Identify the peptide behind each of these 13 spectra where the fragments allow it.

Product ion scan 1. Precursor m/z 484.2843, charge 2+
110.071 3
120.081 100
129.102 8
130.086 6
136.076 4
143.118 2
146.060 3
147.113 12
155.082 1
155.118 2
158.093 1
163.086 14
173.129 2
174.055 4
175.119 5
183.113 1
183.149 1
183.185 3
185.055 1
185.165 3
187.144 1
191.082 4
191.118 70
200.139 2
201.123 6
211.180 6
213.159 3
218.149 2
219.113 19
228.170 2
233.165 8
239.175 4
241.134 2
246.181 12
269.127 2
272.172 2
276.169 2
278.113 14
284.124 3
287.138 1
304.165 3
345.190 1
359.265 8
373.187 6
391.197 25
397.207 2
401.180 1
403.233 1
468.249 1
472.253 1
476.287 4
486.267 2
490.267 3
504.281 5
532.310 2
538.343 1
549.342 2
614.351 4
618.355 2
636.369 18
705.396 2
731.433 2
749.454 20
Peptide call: AFLSW[+3.9949]LVK, fairly confident, 90%
Modifications: oxidation to kynurenine on W5
Error: +0.2 ppm
Backbone bonds with an ion: 6 of 7
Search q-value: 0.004
Order taken from the database: A1-F2
Fragment assignments: 120.081 (F immonium), 191.118 (a2), 391.197 (int(LSW[+3.9949])), 749.454 (y6), 219.113 (b2), 636.369 (y5), 278.113 (int(SW[+3.9949])), 246.181 (y2), 147.113 (y1), 129.102 (y1-H2O), 359.265 (y3), 373.187 (int(LSW[+3.9949]-H2O)), 201.123 (int(LS)), 130.086 (y1-NH3), 504.281 (int(LSW[+3.9949]L)), 213.159 (int(LV)), 490.267 (int(SW[+3.9949]LV)), 304.165 (int(W[+3.9949]L)), 185.165 (int(LV-CO)), 549.342 (y4), 173.129 (int(LS-CO)), 532.310 (y4-NH3), 618.355 (y5-H2O), 276.169 (int(W[+3.9949]L-CO)), 228.170 (y2-H2O), 183.113 (int(LS-H2O)), 403.233 (int(W[+3.9949]LV))

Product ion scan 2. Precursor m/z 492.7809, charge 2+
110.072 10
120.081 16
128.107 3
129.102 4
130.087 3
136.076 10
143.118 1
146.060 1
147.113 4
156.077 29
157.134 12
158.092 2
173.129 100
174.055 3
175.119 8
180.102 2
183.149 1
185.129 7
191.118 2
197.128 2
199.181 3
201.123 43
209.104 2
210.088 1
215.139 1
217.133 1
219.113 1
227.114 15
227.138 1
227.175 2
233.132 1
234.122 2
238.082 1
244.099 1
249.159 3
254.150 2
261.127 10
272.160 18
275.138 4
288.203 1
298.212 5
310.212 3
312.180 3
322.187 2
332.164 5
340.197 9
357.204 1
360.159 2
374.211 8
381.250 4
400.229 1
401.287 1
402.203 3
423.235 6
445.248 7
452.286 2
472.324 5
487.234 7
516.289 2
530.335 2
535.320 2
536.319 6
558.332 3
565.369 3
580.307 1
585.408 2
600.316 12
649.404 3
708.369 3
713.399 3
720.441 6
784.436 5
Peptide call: SLALLM[+15.9949]LAH, confident, 99%
Modifications: oxidation on M6
Error: -0.1 ppm
Backbone bonds with an ion: 7 of 8
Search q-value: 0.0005
Order taken from the database: S1-L2
Fragment assignments: 173.129 (a2), 201.123 (b2), 156.077 (y1), 272.160 (b3), 227.114 (y2), 157.134 (int(LA-CO)), 600.316 (y5), 110.072 (H immonium), 261.127 (int(LM[+15.9949])), 340.197 (y3), 374.211 (int(LLM[+15.9949])), 487.234 (y4), 185.129 (int(LA)), 445.248 (int(ALLM[+15.9949])), 720.441 (y7-CH4SO), 536.319 (y5-CH4SO), 423.235 (y4-CH4SO), 784.436 (y7), 298.212 (int(LAL)), 332.164 (int(M[+15.9949]LA)), 199.181 (int(LL-CO)), 713.399 (y6), 649.404 (y6-CH4SO), 209.104 (y2-H2O), 227.175 (int(LL)), 254.150 (b3-H2O), 322.187 (y3-H2O), 357.204 (y6++), 233.132 (int(LM[+15.9949]-CO))

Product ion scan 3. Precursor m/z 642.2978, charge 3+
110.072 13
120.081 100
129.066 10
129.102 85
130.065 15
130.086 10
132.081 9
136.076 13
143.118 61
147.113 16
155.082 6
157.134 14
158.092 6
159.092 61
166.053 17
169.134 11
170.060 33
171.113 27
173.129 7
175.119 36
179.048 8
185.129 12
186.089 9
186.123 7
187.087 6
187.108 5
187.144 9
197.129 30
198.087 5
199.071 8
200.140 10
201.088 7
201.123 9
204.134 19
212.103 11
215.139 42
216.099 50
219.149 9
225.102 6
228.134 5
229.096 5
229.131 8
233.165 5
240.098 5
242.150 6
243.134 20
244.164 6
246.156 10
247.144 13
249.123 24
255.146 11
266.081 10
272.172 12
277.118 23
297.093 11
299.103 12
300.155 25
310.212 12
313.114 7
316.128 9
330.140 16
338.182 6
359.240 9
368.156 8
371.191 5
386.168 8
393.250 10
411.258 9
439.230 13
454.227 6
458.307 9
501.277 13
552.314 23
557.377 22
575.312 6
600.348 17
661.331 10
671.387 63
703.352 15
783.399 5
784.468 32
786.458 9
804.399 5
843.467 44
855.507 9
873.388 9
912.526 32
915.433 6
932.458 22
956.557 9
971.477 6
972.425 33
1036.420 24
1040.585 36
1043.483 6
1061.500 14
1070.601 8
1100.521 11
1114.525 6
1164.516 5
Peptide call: AVFEAGWKPNM[+15.9949]SEEEGK, tentative, 60%
Fragment assignments: 120.081 (F immonium), 129.102 (y1-H2O), 159.092 (W immonium), 143.118 (a2), 972.425 (y9-CH4SO), 171.113 (b2), 1036.420 (y9), 204.134 (y2), 147.113 (y1), 1100.521 (y10-CH4SO), 130.086 (y1-NH3), 186.123 (y2-H2O), 1164.516 (y10), 187.108 (y2-NH3)

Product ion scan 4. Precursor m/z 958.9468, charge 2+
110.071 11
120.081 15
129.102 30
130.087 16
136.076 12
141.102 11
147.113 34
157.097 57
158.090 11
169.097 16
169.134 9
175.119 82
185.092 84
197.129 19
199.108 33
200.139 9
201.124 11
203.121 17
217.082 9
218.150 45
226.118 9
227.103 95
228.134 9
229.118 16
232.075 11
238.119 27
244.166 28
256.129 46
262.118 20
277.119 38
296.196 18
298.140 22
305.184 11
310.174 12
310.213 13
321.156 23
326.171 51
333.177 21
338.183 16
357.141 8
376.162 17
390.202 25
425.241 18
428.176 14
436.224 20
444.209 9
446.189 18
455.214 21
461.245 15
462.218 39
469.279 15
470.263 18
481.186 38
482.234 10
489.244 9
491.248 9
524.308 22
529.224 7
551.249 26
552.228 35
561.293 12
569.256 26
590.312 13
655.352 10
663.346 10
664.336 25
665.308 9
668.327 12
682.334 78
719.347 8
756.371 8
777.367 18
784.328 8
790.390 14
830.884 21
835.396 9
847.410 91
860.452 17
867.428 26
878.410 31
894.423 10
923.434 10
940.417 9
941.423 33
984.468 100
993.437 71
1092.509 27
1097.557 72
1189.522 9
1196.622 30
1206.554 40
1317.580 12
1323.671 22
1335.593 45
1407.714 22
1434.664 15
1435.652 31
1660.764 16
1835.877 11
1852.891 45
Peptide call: SADTAM[+15.9949]QVLHGAEVC[+57.0215]GVR, confident, 98%
Modifications: oxidation on M6 and carbamidomethylation on C15
Error: -4.7 ppm
Backbone bonds with an ion: 9 of 17
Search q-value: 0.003
Order taken from the database: S1-A5, M6-Q7, V14-V17
Fragment assignments: 984.468 (y9), 847.410 (y8), 175.119 (y1), 1097.557 (y10), 1196.622 (y11), 1407.714 (y13-CH4SO), 446.189 (b5), 790.390 (y7), 428.176 (b5-H2O), 590.312 (y5), 110.071 (H immonium), 158.090 (y1-NH3), 357.141 (b4-H2O), 719.347 (y6), 529.224 (b6-CH4SO)

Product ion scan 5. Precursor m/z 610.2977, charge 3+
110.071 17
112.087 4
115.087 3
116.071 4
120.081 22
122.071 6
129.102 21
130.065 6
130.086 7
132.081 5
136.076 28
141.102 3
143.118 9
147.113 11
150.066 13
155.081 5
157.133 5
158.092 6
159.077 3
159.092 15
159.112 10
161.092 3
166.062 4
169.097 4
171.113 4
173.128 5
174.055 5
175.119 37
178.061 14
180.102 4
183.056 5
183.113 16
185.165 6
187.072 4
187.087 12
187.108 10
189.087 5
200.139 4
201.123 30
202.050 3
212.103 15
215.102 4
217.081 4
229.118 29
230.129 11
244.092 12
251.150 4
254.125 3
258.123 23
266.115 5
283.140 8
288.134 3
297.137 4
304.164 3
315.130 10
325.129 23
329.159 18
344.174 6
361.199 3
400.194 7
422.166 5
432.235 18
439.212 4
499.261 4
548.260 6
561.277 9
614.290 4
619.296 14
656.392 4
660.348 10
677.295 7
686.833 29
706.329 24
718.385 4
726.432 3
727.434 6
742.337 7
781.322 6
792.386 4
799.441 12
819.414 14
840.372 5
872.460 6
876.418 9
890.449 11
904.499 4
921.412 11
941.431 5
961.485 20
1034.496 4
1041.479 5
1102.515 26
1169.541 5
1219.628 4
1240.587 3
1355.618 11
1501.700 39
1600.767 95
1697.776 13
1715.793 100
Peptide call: IDVENRPESEVEAWR, confident, 99%
Modifications: none
Error: -2.1 ppm
Backbone bonds with an ion: 11 of 14
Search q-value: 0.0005
Protein match: RNA helicase (LOC118273073, A0A9R0D9X5)
Order taken from the database: N5-R6, P7-E8, S9-E10
Fragment assignments: 1715.793 (y14), 1600.767 (y13), 1501.700 (y12), 175.119 (y1), 201.123 (a2), 229.118 (b2), 686.833 (y11++), 1102.515 (y9), 258.123 (int(AW)), 432.235 (y3), 159.092 (W immonium), 1697.776 (y14-H2O), 244.092 (int(EN)), 230.129 (int(AW-CO)), 660.348 (y5), 187.108 (int(DV-CO)), 876.418 (y7), 561.277 (y4), 400.194 (int(ENR)), 158.092 (y1-NH3), 344.174 (y2-NH3), 1169.541 (b10), 189.087 (int(ES-CO)), 217.081 (int(ES)), 215.102 (int(DV)), 112.087 (R-NH3 immonium), 499.261 (int(VENR)), 361.199 (y2)

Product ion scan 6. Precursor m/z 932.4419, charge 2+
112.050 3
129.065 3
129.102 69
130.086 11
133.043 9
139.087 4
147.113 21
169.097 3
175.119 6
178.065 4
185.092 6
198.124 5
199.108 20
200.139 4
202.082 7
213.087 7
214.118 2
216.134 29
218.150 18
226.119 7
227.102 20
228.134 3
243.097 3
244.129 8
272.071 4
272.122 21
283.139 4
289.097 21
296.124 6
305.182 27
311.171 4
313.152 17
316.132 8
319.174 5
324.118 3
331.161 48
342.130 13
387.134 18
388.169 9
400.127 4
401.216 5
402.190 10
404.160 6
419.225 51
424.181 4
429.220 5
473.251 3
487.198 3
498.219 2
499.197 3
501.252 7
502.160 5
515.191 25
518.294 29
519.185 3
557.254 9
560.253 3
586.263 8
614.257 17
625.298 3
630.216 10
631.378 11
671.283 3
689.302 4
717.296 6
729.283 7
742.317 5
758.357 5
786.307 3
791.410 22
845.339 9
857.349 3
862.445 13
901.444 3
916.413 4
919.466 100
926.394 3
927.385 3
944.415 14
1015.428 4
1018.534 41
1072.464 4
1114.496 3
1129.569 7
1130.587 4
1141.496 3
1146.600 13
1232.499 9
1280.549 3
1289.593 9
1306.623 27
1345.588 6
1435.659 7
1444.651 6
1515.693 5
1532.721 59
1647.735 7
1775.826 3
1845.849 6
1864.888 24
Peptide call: SKDPEC[+57.0215]QVGAC[+57.0215]IVNSAK isolated at M+1, confident, 99%
Modifications: carbamidomethylation on C6 and carbamidomethylation on C11
Backbone bonds with an ion: 16 of 16
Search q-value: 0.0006
Order taken from the database: none
Fragment assignments: 919.466 (y9), 129.102 (y1-H2O), 1532.721 (y14), 419.225 (y4), 331.161 (b3), 1018.534 (y10), 518.294 (y5), 216.134 (b2), 305.182 (y3), 1306.623 (y12), 515.191 (int(PEC[+57.0215]Q)), 791.410 (y7), 147.113 (y1), 289.097 (int(C[+57.0215]Q)), 227.102 (int(PE)), 199.108 (b2-NH3), 387.134 (int(PEC[+57.0215])), 218.150 (y2), 313.152 (b3-H2O), 614.257 (int(PEC[+57.0215]QV)), 944.415 (b8), 862.445 (y8), 342.130 (int(DPE)), 1146.600 (y11), 631.378 (y6), 130.086 (y1-NH3), 1289.593 (y12-NH3), 845.339 (b7), 133.043 (C(cam) immonium), 1232.499 (b11), 557.254 (b5), 244.129 (int(KD)), 202.082 (int(NS)), 1129.569 (y11-NH3), 1647.735 (y15), 213.087 (int(DP)), 1435.659 (y13), 185.092 (int(DP-CO)), 1345.588 (b12), 1444.651 (b13), 198.124 (b2-H2O), 502.160 (int(DPEC[+57.0215])), 758.357 (y14-NH3++), 1515.693 (y14-NH3), 401.216 (y4-H2O), 1072.464 (b10), 200.139 (y2-H2O), 916.413 (a8), 671.283 (int(PEC[+57.0215]QVG)), 1775.826 (y16), 228.134 (int(QV)), 926.394 (b8-H2O), 324.118 (int(DPE-H2O)), 927.385 (b8-NH3), 129.065 (int(GA)), 214.118 (int(VN))

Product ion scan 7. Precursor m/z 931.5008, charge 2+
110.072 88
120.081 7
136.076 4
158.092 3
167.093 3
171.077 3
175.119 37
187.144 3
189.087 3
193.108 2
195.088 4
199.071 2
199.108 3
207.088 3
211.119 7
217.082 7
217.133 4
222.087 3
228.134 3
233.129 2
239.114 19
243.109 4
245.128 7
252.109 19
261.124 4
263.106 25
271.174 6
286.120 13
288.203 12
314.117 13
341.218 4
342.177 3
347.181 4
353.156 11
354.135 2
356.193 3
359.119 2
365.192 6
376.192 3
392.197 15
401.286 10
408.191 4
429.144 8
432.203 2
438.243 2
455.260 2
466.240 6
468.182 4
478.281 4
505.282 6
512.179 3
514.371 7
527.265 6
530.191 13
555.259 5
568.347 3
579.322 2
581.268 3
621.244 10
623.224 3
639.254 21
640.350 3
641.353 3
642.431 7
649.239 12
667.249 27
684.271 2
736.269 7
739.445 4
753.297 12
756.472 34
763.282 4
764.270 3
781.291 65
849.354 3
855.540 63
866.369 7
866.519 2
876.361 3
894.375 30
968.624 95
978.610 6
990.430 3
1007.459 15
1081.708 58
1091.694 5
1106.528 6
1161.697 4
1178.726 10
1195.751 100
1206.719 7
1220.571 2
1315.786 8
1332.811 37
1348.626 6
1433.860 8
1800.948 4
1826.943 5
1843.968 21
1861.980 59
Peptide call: C[+39.9949]GIDTHNIIVNQLLLR, leaning, 70%
Fragment assignments: 1195.751 (y10), 968.624 (y8), 110.072 (H immonium), 781.291 (b7), 855.540 (y7), 1081.708 (y9), 1332.811 (y11), 175.119 (y1), 756.472 (y6), 894.375 (b8), 667.249 (b6), 639.254 (a6), 252.109 (int(HN)), 239.114 (int(TH)), 1007.459 (b9), 286.120 (a3), 314.117 (b3), 530.191 (b5), 649.239 (b6-H2O), 753.297 (a7), 288.203 (y2), 353.156 (int(THN)), 1178.726 (y10-NH3), 401.286 (y3), 429.144 (b4), 1433.860 (y12), 1315.786 (y11-NH3), 514.371 (y4), 642.431 (y5), 217.082 (int(DT)), 211.119 (int(TH-CO)), 466.240 (int(THNI)), 1348.626 (b12), 1106.528 (b10), 365.192 (int(HNI)), 271.174 (y2-NH3), 763.282 (b7-H2O), 243.109 (int(NQ)), 468.182 (int(DTHN)), 341.218 (int(NII)), 739.445 (y6-NH3), 512.179 (b5-H2O), 356.193 (int(NQL)), 189.087 (int(DT-CO)), 228.134 (int(NI)), 764.270 (b7-NH3), 158.092 (y1-NH3), 990.430 (b9-NH3), 342.177 (int(VNQ)), 876.361 (b8-H2O), 455.260 (int(IVNQ)), 1220.571 (b11), 199.071 (int(DT-H2O))

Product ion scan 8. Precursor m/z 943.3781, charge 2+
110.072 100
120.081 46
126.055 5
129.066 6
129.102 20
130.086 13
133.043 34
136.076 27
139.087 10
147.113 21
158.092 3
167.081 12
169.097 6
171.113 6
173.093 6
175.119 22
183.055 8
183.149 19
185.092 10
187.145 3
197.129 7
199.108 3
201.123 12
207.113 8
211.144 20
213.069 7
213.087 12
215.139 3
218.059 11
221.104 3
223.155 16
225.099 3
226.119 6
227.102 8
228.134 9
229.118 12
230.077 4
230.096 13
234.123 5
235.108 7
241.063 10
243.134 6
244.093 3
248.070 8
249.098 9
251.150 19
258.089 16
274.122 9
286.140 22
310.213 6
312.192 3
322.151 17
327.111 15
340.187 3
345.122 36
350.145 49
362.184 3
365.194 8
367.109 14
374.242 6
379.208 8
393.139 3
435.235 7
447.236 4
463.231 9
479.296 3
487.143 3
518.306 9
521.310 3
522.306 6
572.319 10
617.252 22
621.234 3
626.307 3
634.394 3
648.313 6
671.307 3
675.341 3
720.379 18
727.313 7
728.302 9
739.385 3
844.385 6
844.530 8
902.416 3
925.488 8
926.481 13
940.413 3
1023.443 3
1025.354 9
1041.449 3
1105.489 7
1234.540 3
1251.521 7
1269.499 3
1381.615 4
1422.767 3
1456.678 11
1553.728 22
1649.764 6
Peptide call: C[+57.0215]PSC[+57.0215]FENFVQHIC[+57.0215]GM, confident, 99%
Modifications: carbamidomethylation on C1, carbamidomethylation on C4 and carbamidomethylation on C13
Error: +0.0 ppm
Backbone bonds with an ion: 7 of 14
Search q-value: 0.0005
Order taken from the database: C1-P2, C4-F5, N7-F8, V9-Q10, H11-I12, C13-M15
Fragment assignments: 110.072 (H immonium), 120.081 (F immonium), 345.122 (b3), 133.043 (a1), 617.252 (y5), 258.089 (b2), 327.111 (b3-H2O), 367.109 (y3), 230.096 (a2), 1025.354 (b8-NH3), 379.208 (int(QHI)), 365.194 (int(VQH)), 1105.489 (y9), 844.385 (y7), 487.143 (b4-H2O), 621.234 (int(PSC[+57.0215]FE)), 1269.499 (b10), 1234.540 (y10)

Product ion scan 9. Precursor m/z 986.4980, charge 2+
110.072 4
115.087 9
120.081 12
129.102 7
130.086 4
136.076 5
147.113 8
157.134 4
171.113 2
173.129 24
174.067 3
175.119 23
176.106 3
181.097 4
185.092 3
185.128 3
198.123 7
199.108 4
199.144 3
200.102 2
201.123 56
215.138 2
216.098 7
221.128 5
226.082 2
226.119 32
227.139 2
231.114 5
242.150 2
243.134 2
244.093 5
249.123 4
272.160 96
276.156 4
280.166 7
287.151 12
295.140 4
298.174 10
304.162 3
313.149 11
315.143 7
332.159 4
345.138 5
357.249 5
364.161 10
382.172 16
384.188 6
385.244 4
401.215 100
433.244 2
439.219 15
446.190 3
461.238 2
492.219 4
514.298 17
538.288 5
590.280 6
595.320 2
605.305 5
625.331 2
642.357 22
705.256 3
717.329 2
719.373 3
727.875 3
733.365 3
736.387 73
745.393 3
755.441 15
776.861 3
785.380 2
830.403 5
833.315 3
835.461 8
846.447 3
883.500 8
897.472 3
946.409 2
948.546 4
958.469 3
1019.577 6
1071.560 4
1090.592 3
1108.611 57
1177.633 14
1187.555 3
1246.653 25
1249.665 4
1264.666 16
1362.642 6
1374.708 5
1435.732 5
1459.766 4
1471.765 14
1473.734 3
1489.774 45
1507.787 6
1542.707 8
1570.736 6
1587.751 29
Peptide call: TVALPQSS[+79.9663]PQQIQIPER, fairly confident, 95%
Modifications: phosphorylation on S8
Error: -0.6 ppm
Backbone bonds with an ion: 12 of 16
Protein match: Integrator complex subunit 12 (LOC118282122, A0A2H1V257)
Order taken from the database: T1-V2, P5-Q6, S7-S8, P9-Q10
Fragment assignments: 401.215 (y3), 272.160 (b3), 1108.611 (y9), 201.123 (b2), 1489.774 (y13-H3PO4), 226.119 (int(PQ)), 1587.751 (y13), 173.129 (a2), 175.119 (y1), 642.357 (y5), 514.298 (y4), 1264.666 (y11-H3PO4), 755.441 (y6), 1177.633 (y10-H3PO4), 313.149 (int(PQS)), 883.500 (y7), 216.098 (int(QS)), 198.123 (int(PQ-CO)), 1570.736 (y13-NH3), 384.188 (y3-NH3), 1362.642 (y11), 357.249 (a4), 385.244 (b4), 157.134 (int(AL-CO)), 295.140 (int(PQS-H2O)), 304.162 (y2), 185.128 (int(AL)), 745.393 (y13-H3PO4++), 1090.592 (y9-H2O), 705.256 (int(PQSS[+79.9663]PQ)), 595.320 (int(PQQIQ)), 785.380 (y13-H2O++), 242.150 (int(QI)), 625.331 (y5-NH3), 171.113 (int(VA))

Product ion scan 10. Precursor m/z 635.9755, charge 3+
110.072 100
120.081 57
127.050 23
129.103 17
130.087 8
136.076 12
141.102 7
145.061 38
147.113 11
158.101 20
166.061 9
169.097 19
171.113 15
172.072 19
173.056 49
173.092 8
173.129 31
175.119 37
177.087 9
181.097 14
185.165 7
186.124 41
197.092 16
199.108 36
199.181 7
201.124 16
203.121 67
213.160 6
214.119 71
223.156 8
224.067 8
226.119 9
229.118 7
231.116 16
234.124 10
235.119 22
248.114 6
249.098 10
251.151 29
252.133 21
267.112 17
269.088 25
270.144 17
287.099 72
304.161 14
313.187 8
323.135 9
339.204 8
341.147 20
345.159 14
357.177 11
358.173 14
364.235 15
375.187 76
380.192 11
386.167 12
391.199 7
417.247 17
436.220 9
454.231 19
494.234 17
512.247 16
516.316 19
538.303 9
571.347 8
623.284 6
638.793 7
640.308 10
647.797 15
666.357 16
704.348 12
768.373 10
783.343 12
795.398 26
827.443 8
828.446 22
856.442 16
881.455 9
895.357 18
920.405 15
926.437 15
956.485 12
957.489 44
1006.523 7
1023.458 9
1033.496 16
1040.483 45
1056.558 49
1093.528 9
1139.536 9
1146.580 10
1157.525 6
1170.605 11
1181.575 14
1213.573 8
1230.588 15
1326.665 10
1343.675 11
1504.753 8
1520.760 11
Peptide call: DGNVLLHEM[+15.9949]QIQHPTAS, confident, 99%
Modifications: oxidation on M9
Error: -0.2 ppm
Backbone bonds with an ion: 10 of 16
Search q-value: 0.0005
Order taken from the database: D1-G2, E8-M9, Q10-I11, P14-T15, A16-S17
Fragment assignments: 110.072 (H immonium), 375.187 (y4), 287.099 (b3), 173.056 (b2), 145.061 (a2), 269.088 (b3-H2O), 252.133 (int(PTA-H2O)), 270.144 (int(PTA)), 494.234 (y5-H2O), 512.247 (y5), 1230.588 (y11-CH4SO), 364.235 (int(LLH)), 647.797 (y11++), 358.173 (a4), 386.167 (b4), 380.192 (int(LHE)), 357.177 (y4-H2O), 1343.675 (y12-CH4SO), 1520.760 (y13), 640.308 (y6), 1093.528 (y10-CH4SO), 881.455 (y8), 177.087 (y2), 638.793 (y11-H2O++), 1157.525 (y10), 623.284 (y6-NH3)

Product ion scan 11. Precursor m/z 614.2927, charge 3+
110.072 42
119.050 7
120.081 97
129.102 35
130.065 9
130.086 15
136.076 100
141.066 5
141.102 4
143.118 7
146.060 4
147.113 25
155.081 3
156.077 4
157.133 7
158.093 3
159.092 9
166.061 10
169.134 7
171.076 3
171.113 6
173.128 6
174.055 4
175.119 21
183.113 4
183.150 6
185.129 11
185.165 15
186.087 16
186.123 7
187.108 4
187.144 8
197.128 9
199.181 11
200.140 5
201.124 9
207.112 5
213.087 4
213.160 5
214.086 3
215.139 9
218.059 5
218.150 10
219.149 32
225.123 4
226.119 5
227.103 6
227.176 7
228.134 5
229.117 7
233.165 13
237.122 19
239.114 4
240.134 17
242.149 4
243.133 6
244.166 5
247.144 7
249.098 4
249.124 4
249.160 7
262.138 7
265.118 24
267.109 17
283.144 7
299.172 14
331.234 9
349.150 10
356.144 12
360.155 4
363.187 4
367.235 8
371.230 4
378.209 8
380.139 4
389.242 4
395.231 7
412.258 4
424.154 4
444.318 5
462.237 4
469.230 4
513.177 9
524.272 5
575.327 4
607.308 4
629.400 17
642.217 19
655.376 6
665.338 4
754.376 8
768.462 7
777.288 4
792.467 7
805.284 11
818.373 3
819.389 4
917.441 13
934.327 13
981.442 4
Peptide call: HEMDEYELYGQLLAK isolated at M+2, confident, 99%
Modifications: none
Backbone bonds with an ion: 11 of 14
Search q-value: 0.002
Protein match: SFRICE_003425 (LOC118269685, A0A2H1W3Y4)
Order taken from the database: H1-E2, M3-D4, G10-Q11
Fragment assignments: 136.076 (Y immonium), 110.072 (H immonium), 129.102 (y1-H2O), 147.113 (y1), 642.217 (b5), 629.400 (y6), 267.109 (b2), 130.086 (y1-NH3), 299.172 (int(GQL)), 934.327 (b7), 805.284 (b6), 218.150 (y2), 349.150 (int(YGQ)), 201.124 (y2-NH3), 331.234 (y3), 513.177 (b4), 792.467 (y7), 444.318 (y4), 200.140 (y2-H2O), 380.139 (b3-H2O), 239.114 (a2), 777.288 (a6), 249.098 (b2-H2O), 412.258 (int(GQLL)), 462.237 (int(LYGQ))

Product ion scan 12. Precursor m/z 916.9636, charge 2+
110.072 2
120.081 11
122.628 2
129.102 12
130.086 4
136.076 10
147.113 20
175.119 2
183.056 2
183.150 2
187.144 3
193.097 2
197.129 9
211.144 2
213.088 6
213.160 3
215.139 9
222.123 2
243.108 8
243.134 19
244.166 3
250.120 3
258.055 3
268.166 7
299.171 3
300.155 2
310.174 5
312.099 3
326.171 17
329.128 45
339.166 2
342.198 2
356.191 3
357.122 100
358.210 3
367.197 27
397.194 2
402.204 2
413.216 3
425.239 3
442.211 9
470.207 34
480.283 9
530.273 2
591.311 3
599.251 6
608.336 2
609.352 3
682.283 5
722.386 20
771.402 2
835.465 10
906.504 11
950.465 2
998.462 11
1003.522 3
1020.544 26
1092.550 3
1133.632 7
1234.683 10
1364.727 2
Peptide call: C[+57.0215]N[-17.0265]VLETLNALNQLGYK, leaning, 75%
Fragment assignments: 357.122 (b3), 329.128 (a3), 470.207 (b4), 367.197 (y3), 1020.544 (y9), 147.113 (y1), 722.386 (y6), 243.134 (int(LE)), 129.102 (y1-H2O), 998.462 (b9), 906.504 (y8), 835.465 (y7), 1234.683 (y11), 136.076 (Y immonium), 197.129 (int(TL-H2O)), 442.211 (a4), 215.139 (int(TL)), 480.283 (y4), 243.108 (int(NQ)), 1133.632 (y10), 599.251 (b5), 682.283 (b6-H2O), 310.174 (y2), 130.086 (y1-NH3), 187.144 (int(TL-CO)), 213.160 (int(VL)), 258.055 (b2), 299.171 (int(LNA)), 413.216 (int(NALN)), 1003.522 (y9-NH3), 356.191 (int(LNQ)), 591.311 (y5-NH3), 608.336 (y5)

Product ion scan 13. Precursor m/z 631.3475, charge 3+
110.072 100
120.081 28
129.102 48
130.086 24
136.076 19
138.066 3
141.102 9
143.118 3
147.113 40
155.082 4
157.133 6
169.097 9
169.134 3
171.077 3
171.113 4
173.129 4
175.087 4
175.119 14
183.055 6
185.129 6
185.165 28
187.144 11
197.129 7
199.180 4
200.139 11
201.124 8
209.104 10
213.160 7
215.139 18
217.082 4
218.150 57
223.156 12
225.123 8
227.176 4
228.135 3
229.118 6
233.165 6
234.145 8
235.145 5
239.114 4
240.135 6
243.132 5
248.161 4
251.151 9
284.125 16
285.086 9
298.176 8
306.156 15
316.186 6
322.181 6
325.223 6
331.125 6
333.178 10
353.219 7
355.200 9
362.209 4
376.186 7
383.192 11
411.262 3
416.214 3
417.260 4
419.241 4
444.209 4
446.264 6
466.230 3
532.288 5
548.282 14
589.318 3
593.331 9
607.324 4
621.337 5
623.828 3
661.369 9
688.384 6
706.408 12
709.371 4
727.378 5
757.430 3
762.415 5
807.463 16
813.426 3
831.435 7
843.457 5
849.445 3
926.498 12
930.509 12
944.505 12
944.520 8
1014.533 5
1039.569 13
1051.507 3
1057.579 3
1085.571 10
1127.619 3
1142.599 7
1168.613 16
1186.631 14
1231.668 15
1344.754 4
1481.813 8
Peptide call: [+27.9949]-ITPAHITSVHTLFLDAK, fairly confident, 90%
Modifications: formylation on the N-terminus
Error: +0.2 ppm
Backbone bonds with an ion: 14 of 16
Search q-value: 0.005
Order taken from the database: I1-T2, P3-A4
Fragment assignments: 110.072 (H immonium), 218.150 (y2), 129.102 (y1-H2O), 147.113 (y1), 120.081 (F immonium), 130.086 (y1-NH3), 215.139 (a2), 1168.613 (b11-H2O), 807.463 (y7), 306.156 (int(PAH)), 1231.668 (y11), 1186.631 (b11), 548.282 (b5), 706.408 (y6), 223.156 (int(HI-CO)), 930.509 (b9-H2O), 200.139 (y2-H2O), 333.178 (y3), 209.104 (int(AH)), 1085.571 (b10), 169.097 (int(PA)), 661.369 (b6), 593.331 (y5), 141.102 (int(PA-CO)), 251.151 (int(HI)), 944.520 (y8), 201.124 (y2-NH3), 1481.813 (y13), 225.123 (b2-H2O), 831.435 (b8-H2O), 376.186 (int(FLD)), 446.264 (y4), 229.118 (int(LD)), 243.132 (b2), 762.415 (b7), 362.209 (int(TLF)), 239.114 (int(HT)), 607.324 (int(PAHITS)), 419.241 (int(PAHI)), 1344.754 (y12), 849.445 (b8), 1057.579 (a10)

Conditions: The study covers Spodoptera frugiperda and Trichoplusia ni. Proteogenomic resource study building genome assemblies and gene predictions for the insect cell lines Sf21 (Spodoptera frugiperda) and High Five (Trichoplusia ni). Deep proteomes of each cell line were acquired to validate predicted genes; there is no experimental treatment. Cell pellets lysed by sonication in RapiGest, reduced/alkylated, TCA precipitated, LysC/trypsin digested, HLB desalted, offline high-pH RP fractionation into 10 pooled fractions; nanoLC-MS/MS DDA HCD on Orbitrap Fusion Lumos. Proteins were subjected to digestion with trypsin. The peak lists were processed by MaxQuant, which moves fragments of known charge to their 1+ m/z.